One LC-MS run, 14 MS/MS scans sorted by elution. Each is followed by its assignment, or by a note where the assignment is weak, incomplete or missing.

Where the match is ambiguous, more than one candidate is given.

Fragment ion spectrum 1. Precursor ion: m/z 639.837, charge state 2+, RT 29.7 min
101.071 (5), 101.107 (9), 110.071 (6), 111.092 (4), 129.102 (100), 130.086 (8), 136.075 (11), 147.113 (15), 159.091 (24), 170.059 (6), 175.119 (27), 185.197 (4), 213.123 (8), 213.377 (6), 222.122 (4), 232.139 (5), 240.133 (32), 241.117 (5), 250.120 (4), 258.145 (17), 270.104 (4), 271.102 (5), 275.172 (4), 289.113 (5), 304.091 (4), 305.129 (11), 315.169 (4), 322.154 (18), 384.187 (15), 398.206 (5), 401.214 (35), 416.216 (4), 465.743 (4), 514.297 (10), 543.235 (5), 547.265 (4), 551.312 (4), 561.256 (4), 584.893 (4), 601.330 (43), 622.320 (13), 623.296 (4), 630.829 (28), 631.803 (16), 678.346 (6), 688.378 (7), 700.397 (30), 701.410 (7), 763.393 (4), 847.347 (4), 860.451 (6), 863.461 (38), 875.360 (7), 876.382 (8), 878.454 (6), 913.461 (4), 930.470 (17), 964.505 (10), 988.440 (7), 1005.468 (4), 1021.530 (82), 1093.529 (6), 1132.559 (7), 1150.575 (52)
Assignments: y1+ +R at 175.119; y3+ +PE at 401.214; y4+ +I at 514.297; y5+ +S at 601.330; y6+ +V at 700.397; y7+ +Y at 863.461; y8+ +T at 964.505; y9+ +G at 1021.530; y10+ +E at 1150.575; b2+ +KE at 258.145; b3+ +G at 315.169; b4+ +T at 416.216; b6+ +YV at 678.346; b8+ +SI at 878.454; y3-NH3+ at 384.187; y10-H2O+ at 1132.559; b2-H2O+ at 240.133; b2-NH3+ at 241.117; b4-H2O+ at 398.206; b8-H2O+ at 860.451; a1+ at 101.107; precursor-H2O++ at 630.829; Y immonium at 136.075
Possible sequences:
#1 KEGTYVSIPER, 0.99
Calculated mass: 1277.6616 Da; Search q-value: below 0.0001

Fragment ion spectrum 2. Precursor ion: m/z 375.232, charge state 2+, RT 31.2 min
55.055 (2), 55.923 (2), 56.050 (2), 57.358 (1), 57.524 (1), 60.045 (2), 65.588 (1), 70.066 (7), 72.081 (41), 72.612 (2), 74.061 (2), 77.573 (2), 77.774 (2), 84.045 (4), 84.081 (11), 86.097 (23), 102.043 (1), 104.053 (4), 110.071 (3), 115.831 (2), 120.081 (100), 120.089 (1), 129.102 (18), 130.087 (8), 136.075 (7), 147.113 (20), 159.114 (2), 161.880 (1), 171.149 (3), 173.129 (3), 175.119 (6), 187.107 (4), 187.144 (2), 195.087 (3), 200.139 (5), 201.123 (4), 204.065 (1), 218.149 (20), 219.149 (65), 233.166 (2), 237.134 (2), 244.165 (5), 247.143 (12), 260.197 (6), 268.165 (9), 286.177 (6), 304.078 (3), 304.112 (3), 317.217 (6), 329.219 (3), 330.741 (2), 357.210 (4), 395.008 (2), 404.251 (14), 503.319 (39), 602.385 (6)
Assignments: y1+ +K at 147.113; y2+ +A at 218.149; y3+ +V at 317.217; y4+ +S at 404.251; y5+ +V at 503.319; y6+ +V at 602.385; b2+ +FV at 247.143; y1-H2O+ at 129.102; y1-NH3+ at 130.087; y2-H2O+ at 200.139; y2-NH3+ at 201.123; a2+ at 219.149; int(VS-CO) at 159.114; int(VS) at 187.107; int(VVS-H2O) at 268.165; int(VVS) at 286.177; int(VSVA) at 357.210; S immonium at 60.045; V immonium at 72.081; K-NH3 immonium at 84.081; F immonium at 120.081
Possible sequences:
#1 FVVSVAK, 0.99
Calculated mass: 748.4483 Da; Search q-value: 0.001

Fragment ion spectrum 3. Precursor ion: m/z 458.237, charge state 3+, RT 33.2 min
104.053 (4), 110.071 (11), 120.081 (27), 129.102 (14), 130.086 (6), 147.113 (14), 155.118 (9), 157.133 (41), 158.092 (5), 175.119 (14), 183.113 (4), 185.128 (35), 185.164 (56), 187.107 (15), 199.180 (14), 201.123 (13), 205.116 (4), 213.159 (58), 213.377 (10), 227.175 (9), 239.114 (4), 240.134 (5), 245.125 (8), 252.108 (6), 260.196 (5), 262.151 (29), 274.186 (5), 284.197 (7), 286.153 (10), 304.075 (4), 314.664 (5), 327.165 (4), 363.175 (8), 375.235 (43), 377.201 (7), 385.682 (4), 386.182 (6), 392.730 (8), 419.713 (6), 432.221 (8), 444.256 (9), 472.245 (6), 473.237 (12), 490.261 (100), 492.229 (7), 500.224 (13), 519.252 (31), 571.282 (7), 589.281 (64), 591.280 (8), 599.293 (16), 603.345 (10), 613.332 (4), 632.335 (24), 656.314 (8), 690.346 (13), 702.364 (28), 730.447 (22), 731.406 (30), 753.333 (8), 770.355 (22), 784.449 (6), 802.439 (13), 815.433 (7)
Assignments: y1+ +R at 175.119; y2+ +S at 262.151; y3+ +I at 375.235; y4+ +D at 490.261; y5+ +I at 603.345; b3+ +FTH at 386.182; b4+ +N at 500.224; b5+ +V at 599.293; b6+ +G at 656.314; b7+ +N at 770.355; b7++ at 385.682; y1-NH3+ at 158.092; y2-NH3+ at 245.125; y4-NH3+ at 473.237; b7-NH3+ at 753.333; b11-NH3++ at 591.280; H immonium at 110.071; F immonium at 120.081
Possible sequences:
#1 FTHNVGNIDISR, 0.99
Calculated mass: 1371.6895 Da; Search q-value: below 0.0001

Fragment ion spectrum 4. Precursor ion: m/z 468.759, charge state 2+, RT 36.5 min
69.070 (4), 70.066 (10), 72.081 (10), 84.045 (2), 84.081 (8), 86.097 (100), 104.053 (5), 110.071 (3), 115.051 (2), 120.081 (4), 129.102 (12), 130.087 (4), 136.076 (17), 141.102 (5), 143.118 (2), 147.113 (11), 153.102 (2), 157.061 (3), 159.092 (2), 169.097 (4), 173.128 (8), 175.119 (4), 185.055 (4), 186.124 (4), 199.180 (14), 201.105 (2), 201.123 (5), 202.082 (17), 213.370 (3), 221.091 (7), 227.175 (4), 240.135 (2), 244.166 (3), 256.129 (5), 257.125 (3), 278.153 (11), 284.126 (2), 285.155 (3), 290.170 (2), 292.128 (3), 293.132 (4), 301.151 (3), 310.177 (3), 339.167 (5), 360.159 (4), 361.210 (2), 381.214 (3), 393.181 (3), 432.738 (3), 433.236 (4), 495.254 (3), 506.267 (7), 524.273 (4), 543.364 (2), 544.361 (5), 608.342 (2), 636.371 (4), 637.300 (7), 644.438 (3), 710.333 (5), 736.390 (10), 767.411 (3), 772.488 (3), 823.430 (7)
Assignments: y1+ +K at 147.113; y3+ +FS at 381.214; y4+ +N at 495.254; y5+ +I at 608.342; y7+ +GA at 736.390; y8+ +S at 823.430; b2+ +IS at 201.123; y1-H2O+ at 129.102; y1-NH3+ at 130.087; b3-H2O+ at 240.135; a2+ at 173.128; K-NH3 immonium at 84.081; L/I immonium at 86.097; F immonium at 120.081
Possible sequences:
#1 ISGAINFSK, 0.50
#2 ISGALNFSK, 0.50

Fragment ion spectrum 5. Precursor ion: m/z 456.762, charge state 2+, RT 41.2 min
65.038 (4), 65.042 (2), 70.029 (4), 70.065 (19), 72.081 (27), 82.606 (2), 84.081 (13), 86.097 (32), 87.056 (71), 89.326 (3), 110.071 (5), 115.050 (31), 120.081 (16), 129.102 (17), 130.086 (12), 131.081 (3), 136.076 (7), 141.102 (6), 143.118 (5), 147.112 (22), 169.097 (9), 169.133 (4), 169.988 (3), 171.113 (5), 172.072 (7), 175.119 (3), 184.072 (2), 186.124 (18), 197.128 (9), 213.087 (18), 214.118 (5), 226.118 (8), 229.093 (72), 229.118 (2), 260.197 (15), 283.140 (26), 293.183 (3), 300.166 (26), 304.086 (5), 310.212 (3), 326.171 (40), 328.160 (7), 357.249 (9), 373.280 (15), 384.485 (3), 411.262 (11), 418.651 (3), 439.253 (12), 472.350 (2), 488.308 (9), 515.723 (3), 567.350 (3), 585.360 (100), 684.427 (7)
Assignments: y1+ +K at 147.112; y2+ +L at 260.197; y3+ +L at 373.280; y4+ +D at 488.308; y5+ +P at 585.360; y5++ at 293.183; y6+ +V at 684.427; b2+ +GG at 115.050; b3+ +N at 229.093; b4+ +V at 328.160; y1-H2O+ at 129.102; y1-NH3+ at 130.086; y5-H2O+ at 567.350; a2+ at 87.056; a4+ at 300.166; int(VP-CO) at 169.133; int(GN) at 172.072; int(NV-CO) at 186.124; int(VP) at 197.128; int(PD) at 213.087; int(NV) at 214.118; int(DL) at 229.118; int(PDL) at 326.171; int(PDLL) at 439.253; P immonium at 70.065; V immonium at 72.081; K-NH3 immonium at 84.081; L/I immonium at 86.097
Possible sequences:
#1 GGNVPDLLK, 0.99
Calculated mass: 911.5076 Da; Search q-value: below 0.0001

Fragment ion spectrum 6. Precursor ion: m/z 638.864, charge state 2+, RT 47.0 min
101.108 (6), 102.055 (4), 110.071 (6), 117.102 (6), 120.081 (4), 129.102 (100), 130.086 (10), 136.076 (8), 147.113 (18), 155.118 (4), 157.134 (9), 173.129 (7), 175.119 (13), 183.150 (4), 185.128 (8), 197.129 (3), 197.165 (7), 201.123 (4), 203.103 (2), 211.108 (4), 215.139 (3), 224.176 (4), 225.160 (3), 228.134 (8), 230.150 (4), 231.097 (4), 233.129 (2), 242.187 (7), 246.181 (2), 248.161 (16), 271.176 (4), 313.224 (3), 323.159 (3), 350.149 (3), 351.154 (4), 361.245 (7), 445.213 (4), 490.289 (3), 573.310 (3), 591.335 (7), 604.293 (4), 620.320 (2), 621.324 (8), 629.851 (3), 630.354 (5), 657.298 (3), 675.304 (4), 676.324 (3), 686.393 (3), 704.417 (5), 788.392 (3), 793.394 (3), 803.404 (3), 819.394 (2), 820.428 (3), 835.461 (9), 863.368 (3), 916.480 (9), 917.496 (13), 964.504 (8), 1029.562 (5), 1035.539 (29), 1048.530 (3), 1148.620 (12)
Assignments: y1+ +K at 147.113; y2+ +T at 248.161; y3+ +I at 361.245; y4+ +E at 490.289; y5+ +T at 591.335; y6+ +I at 704.417; y7+ +M at 835.461; y8+ +E at 964.504; y9+ +A at 1035.539; y10+ +L at 1148.620; b2+ +KL at 242.187; b3+ +A at 313.224; b5+ +EM at 573.310; b6+ +I at 686.393; b8+ +TE at 916.480; b9+ +I at 1029.562; y1-H2O+ at 129.102; y1-NH3+ at 130.086; y2-H2O+ at 230.150; b2-H2O+ at 224.176; b2-NH3+ at 225.160; a1+ at 101.108; precursor-H2O++ at 629.851; precursor-NH3++ at 630.354; int(LAEM) at 445.213; E immonium at 102.055
Possible sequences:
#1 KLAEMITEITK, 0.99
Calculated mass: 1275.7108 Da; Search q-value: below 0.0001

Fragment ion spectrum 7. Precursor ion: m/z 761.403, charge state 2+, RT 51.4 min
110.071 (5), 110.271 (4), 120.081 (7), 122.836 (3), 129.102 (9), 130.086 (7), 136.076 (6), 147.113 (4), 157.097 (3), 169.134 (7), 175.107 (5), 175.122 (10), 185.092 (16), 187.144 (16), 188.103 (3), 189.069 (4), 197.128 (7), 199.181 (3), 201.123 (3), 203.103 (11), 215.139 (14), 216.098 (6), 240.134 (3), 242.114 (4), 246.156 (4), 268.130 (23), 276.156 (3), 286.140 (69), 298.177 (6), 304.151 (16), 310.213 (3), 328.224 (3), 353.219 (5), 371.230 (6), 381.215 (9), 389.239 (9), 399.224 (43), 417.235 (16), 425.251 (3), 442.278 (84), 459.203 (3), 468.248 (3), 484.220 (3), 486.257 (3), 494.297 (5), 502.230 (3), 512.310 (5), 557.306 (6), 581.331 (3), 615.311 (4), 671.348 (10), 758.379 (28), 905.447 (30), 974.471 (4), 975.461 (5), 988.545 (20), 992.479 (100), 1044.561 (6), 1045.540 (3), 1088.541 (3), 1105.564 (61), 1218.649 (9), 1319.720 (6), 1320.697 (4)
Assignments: y2+ +AR at 246.156; y4+ +PV at 442.278; y5+ +D at 557.306; y6+ +N at 671.348; y7+ +S at 758.379; y8+ +F at 905.447; y9+ +S at 992.479; y10+ +I at 1105.564; y11+ +I at 1218.649; b2+ +TT at 203.103; b3+ +T at 304.151; b4+ +I at 417.235; y4-NH3+ at 425.251; y9-H2O+ at 974.471; y9-NH3+ at 975.461; y10-NH3+ at 1088.541; b2-H2O+ at 185.092; b3-H2O+ at 286.140; b4-H2O+ at 399.224; b5-H2O+ at 512.310; a2+ at 175.107; a3+ at 276.156; a4+ at 389.239; int(PV-CO) at 169.134; int(TI-CO) at 187.144; int(PV) at 197.128; int(IS) at 201.123; int(TI) at 215.139; int(TII-H2O) at 310.213; int(TII) at 328.224; F immonium at 120.081
Possible sequences:
#1 TTTIISFSNDPVAR, 0.90
Calculated mass: 1520.7835 Da; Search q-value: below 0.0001

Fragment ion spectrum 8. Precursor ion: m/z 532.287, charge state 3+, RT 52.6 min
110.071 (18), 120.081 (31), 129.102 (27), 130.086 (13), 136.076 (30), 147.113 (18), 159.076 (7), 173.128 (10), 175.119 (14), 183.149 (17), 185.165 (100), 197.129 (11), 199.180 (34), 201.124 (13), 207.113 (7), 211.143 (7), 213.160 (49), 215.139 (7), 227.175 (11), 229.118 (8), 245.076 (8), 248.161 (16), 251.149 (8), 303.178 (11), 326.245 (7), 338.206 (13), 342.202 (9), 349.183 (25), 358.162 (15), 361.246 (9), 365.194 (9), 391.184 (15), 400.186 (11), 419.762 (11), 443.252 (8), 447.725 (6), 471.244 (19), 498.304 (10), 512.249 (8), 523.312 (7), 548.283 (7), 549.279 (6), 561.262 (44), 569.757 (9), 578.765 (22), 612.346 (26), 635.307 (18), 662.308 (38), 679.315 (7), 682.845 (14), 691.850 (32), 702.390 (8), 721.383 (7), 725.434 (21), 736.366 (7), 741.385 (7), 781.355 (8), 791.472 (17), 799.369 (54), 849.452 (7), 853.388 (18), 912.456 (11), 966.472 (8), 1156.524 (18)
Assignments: y1+ +R at 175.119; y3+ +SS at 349.183; y5+ +PD at 561.262; y6+ +T at 662.308; y7+ +H at 799.369; y7++ at 400.186; y8+ +I at 912.456; y10+ +DE at 1156.524; y10++ at 578.765; y11++ +I at 635.307; y12++ +L at 691.850; y13++ +V at 741.385; b2+ +IV at 213.160; b3+ +L at 326.245; y7-H2O+ at 781.355; y7-H2O++ at 391.184; y8-H2O++ at 447.725; y9-H2O++ at 512.249; y10-H2O++ at 569.757; y12-H2O++ at 682.845; a2+ at 185.165; int(LI-CO) at 199.180; int(ID-CO) at 201.124; int(LI) at 227.175; int(ID) at 229.118; int(DE) at 245.076; int(IH) at 251.149; int(LID) at 342.202; int(IDE) at 358.162; int(LIDE) at 471.244; H immonium at 110.071
Possible sequences:
#1 IVLIDEIHTPDSSR, 0.99
Calculated mass: 1593.8362 Da; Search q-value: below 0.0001

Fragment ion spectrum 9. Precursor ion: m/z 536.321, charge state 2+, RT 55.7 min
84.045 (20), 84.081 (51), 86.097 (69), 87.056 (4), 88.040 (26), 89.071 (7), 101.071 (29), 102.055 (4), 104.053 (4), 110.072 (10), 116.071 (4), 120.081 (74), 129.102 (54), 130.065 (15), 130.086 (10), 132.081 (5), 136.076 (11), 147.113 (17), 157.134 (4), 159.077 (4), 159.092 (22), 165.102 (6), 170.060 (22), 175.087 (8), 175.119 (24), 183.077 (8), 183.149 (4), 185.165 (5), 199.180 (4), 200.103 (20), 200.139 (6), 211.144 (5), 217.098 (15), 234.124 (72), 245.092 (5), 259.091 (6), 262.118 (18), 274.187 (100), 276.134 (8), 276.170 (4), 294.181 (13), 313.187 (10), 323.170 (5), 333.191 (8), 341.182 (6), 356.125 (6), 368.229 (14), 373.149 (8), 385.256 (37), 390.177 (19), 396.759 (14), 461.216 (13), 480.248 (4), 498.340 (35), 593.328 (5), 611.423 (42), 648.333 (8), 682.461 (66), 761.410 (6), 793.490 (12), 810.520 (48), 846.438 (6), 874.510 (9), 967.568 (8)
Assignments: y1+ +R at 175.119; y3+ +PL at 385.256; y4+ +L at 498.340; y5+ +I at 611.423; y6+ +A at 682.461; y7+ +Q at 810.520; b2+ +NF at 262.118; b3+ +Q at 390.177; b4+ +A at 461.216; y3-NH3+ at 368.229; y7-NH3+ at 793.490; b2-NH3+ at 245.092; b3-NH3+ at 373.149; a1+ at 87.056; a2+ at 234.124; int(LP-CO) at 183.149; int(QA) at 200.103; int(LP) at 211.144; int(FQ) at 276.134; int(QAI) at 313.187; Q-NH3 immonium at 84.045; L/I immonium at 86.097; Q immonium at 101.071; F immonium at 120.081
Possible sequences:
#1 NFQAILPLR, 0.99
Calculated mass: 1070.6237 Da; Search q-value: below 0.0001

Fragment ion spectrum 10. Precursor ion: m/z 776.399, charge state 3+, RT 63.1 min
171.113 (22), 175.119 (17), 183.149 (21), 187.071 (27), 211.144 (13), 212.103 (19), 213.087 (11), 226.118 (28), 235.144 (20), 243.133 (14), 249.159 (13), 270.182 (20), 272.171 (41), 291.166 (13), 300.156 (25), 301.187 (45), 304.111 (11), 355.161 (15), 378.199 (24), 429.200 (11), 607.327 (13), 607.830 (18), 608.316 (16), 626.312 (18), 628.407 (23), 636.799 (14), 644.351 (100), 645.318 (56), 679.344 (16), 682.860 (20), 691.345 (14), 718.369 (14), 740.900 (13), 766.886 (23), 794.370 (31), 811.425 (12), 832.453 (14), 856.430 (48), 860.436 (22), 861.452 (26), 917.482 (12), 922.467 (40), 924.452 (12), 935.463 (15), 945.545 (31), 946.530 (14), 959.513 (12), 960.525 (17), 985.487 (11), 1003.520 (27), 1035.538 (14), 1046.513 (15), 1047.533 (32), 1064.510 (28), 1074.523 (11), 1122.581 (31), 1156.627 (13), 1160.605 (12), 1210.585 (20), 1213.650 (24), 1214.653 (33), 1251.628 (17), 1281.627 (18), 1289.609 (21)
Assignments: y1+ +R at 175.119; y2+ +P at 272.171; y6+ at 644.351; y8+ +PD at 856.430; y9+ +E at 985.487; b8+ at 832.453; b9+ +L at 945.545; b11+ +PN at 1156.627
Possible sequences:
#1 KTGFPTTVLPNWEPDPGAFPR, 0.90
Calculated mass: 2326.1746 Da; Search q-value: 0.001

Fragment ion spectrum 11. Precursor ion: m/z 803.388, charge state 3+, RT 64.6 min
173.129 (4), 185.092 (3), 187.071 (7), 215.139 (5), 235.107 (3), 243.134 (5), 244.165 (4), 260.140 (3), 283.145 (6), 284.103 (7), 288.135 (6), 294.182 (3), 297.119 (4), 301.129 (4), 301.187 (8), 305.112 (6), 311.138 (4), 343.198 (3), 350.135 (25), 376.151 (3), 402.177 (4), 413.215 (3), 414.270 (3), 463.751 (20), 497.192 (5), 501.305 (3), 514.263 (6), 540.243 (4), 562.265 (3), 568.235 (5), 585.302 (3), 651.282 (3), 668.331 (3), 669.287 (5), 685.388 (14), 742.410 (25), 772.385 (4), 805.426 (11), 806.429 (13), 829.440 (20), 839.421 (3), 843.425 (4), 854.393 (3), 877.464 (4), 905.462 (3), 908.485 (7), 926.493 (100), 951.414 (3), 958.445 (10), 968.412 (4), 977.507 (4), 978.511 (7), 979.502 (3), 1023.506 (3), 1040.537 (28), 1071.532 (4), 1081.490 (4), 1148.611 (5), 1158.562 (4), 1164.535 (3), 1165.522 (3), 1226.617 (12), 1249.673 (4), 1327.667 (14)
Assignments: y2+ +PK at 244.165; y3+ +G at 301.187; y4+ +L at 414.270; y5+ +S at 501.305; y7+ +PS at 685.388; y7++ at 343.198; y8+ +G at 742.410; y9+ +S at 829.440; y10+ +P at 926.493; y10++ at 463.751; y11+ +N at 1040.537; y12+ +W at 1226.617; y13+ +T at 1327.667; b2+ +DA at 187.071; b3+ +Y at 350.135; b5+ +FA at 568.235; b6+ +T at 669.287; b9+ +GQN at 968.412; b10+ +I at 1081.490; y10-H2O+ at 908.485; y11-NH3+ at 1023.506; b6-H2O+ at 651.282; b11-H2O+ at 1164.535; b11-NH3+ at 1165.522; a5+ at 540.243; int(PS) at 185.092; int(IT) at 215.139; int(AY) at 235.107; int(TW-CO) at 260.140; int(YF-CO) at 283.145; int(TW) at 288.135; int(WN) at 301.129; int(YF) at 311.138; int(TWN) at 402.177; int(GQNI) at 413.215
Possible sequences:
#1 DAYFATGQNITWNPSGPSSLGPK, 0.99
Calculated mass: 2407.1444 Da; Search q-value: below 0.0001

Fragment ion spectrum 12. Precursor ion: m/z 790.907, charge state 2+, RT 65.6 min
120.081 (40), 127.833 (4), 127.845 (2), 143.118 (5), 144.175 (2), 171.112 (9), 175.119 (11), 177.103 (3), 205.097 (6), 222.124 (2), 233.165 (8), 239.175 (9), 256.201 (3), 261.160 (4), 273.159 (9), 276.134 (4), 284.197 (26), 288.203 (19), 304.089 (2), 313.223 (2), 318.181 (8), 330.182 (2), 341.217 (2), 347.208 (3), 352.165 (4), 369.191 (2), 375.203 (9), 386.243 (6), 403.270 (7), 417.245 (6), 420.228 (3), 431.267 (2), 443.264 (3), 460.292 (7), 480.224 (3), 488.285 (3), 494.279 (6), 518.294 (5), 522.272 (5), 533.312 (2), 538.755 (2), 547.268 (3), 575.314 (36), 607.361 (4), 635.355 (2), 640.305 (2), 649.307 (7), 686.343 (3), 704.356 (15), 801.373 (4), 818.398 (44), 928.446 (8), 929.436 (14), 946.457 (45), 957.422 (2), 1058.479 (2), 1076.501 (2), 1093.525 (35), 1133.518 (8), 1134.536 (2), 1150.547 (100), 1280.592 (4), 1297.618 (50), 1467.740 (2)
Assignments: y1+ +R at 175.119; y2+ +L at 288.203; y3+ +E at 417.245; y4+ +T at 518.294; y5+ +G at 575.314; y6+ +E at 704.356; y7+ +N at 818.398; y8+ +Q at 946.457; y9+ +F at 1093.525; y9++ at 547.268; y10+ +G at 1150.547; y11+ +F at 1297.618; y11++ at 649.307; b2+ +LG at 171.112; b3+ +I at 284.197; b4+ +F at 431.267; b5+ +G at 488.285; b6+ +F at 635.355; y6-H2O+ at 686.343; y7-NH3+ at 801.373; y8-H2O+ at 928.446; y8-NH3+ at 929.436; y9-NH3+ at 1076.501; y9-NH3++ at 538.755; y10-NH3+ at 1133.518; y11-NH3+ at 1280.592; y11-H2O++ at 640.305; a2+ at 143.118; a3+ at 256.201; a4+ at 403.270; a5+ at 460.292; a6+ at 607.361; int(FG-CO) at 177.103; int(FG) at 205.097; int(IF-CO) at 233.165; int(IF) at 261.160; int(FQ) at 276.134; int(GIF) at 318.181; int(FGF) at 352.165; int(GIFG) at 375.203; int(FGFQ) at 480.224; F immonium at 120.081
Possible sequences:
#1 LGIFGFQNEGTELR, 0.99
Calculated mass: 1579.7995 Da; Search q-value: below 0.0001

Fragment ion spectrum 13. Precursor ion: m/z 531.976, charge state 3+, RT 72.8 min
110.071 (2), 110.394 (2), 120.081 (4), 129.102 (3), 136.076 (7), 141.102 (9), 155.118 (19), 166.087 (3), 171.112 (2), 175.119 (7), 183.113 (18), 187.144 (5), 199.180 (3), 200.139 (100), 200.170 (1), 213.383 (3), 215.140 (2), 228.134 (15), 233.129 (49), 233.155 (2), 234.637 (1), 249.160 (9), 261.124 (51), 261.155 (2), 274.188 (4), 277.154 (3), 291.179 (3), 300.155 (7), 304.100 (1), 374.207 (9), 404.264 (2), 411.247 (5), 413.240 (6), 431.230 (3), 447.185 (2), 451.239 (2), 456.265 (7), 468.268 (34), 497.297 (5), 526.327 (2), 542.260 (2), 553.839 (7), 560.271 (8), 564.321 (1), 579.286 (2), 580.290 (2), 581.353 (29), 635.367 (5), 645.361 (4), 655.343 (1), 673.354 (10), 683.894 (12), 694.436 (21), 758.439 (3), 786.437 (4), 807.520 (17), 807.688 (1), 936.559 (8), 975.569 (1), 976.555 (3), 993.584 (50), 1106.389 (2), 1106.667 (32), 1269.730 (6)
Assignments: y1+ +R at 175.119; y2+ +V at 274.188; y3+ +H at 411.247; y4+ +G at 468.268; y4++ at 234.637; y5+ +L at 581.353; y5++ at 291.179; y6+ +L at 694.436; y7+ +L at 807.520; y7++ at 404.264; y8+ +E at 936.559; y9+ +G at 993.584; y9++ at 497.297; y10+ +I at 1106.667; y10++ at 553.839; y11+ +Y at 1269.730; y11++ at 635.367; y12++ +P at 683.894; y12+++ at 456.265; b2+ +NI at 228.134; y4-NH3+ at 451.239; y5-NH3+ at 564.321; y9-H2O+ at 975.569; y9-NH3+ at 976.555; a2+ at 200.139; int(IG) at 171.112; int(PY-CO) at 233.129; int(YI-CO) at 249.160; int(PY) at 261.124; int(YI) at 277.154; int(IGE) at 300.155; int(IPY) at 374.207; int(IGEL) at 413.240; int(PYIG) at 431.230; int(PYIGE) at 560.271; int(PYIGEL) at 673.354; H immonium at 110.071; Y immonium at 136.076
Possible sequences:
#1 NIPYIGELLLGHVR, 0.99
Calculated mass: 1592.9039 Da; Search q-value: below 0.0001

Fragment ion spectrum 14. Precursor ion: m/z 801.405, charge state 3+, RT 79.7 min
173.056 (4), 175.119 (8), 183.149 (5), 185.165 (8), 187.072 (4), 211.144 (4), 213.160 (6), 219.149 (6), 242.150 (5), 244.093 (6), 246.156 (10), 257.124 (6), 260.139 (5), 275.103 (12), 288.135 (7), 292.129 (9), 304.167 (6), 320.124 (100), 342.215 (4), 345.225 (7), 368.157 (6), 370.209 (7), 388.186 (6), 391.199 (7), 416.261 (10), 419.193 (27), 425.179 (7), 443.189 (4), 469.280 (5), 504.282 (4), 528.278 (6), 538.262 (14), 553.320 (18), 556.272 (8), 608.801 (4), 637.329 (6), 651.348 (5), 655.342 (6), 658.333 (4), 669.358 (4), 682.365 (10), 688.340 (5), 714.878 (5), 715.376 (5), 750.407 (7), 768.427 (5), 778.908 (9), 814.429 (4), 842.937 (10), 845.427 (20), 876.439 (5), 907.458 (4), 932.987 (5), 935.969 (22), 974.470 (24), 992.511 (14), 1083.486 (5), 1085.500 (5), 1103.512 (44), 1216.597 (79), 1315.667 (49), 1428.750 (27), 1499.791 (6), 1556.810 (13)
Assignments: y1+ +R at 175.119; y2+ +A at 246.156; y3+ +V at 345.225; y4+ +A at 416.261; y5+ +H at 553.320; y6+ +E at 682.365; y7+ +Y at 845.427; y9+ +EE at 1103.512; y10+ +L at 1216.597; y10++ at 608.801; y11+ +V at 1315.667; y11++ at 658.333; y12++ +L at 714.878; y13+ +A at 1499.791; y14+ +G at 1556.810; y14++ at 778.908; y15++ +A at 814.429; y16++ +G at 842.937; y17++ +E at 907.458; y18++ +G at 935.969; y19++ +L at 992.511; b2+ +DG at 173.056; b3+ +F at 320.124; b4+ +V at 419.193; b15+ at 1428.750; y9-H2O+ at 1085.500; a3+ at 292.129; a4+ at 391.199; int(VL-CO) at 185.165; int(GE) at 187.072; int(VL) at 213.160; int(GAL) at 242.150; int(GEG) at 244.093; int(GAGA) at 257.124; int(GFV) at 304.167; y12++ isotope at 715.376
Possible sequences:
#1 DGFVLGEGAGALVLEEYEHAVAR, 0.99
Calculated mass: 2401.1914 Da; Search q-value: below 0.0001

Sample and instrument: Sample from Maribacter sp. MAR_2009_72. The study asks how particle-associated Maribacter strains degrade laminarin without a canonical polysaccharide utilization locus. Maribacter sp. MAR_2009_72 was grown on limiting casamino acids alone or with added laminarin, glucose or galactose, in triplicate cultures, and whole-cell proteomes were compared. Recorded for this sample: strain: MAR_2009_72 (DSM 29384); material: cells; medium: HaHa_100V with 0.3 g/L casamino acids; treatment: galactose; dose: 2 g/L; time: harvest at OD600 0.25. The protease here was trypsin. Fragmentation was carried out by HCD, with Q Exactive HF as the instrument.